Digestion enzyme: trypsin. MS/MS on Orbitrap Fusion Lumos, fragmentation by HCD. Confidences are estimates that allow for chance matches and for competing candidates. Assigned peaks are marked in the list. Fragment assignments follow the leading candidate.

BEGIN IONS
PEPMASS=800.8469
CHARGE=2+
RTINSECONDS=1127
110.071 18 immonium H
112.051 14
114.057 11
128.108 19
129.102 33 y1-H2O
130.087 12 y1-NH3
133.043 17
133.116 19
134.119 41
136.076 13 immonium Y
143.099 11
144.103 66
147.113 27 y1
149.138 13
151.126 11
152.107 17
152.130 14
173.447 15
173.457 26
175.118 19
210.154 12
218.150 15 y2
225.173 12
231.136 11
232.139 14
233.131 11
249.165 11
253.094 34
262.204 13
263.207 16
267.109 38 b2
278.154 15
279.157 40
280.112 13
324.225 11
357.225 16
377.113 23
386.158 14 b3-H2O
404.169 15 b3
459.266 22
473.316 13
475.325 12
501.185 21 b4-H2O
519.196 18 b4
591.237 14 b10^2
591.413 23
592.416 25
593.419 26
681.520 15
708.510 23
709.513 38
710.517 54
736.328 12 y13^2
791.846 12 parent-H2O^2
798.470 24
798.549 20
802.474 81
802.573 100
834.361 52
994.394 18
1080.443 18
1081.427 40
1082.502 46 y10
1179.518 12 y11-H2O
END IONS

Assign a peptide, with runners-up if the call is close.
- EHHDPYAMEAAMAK 0.99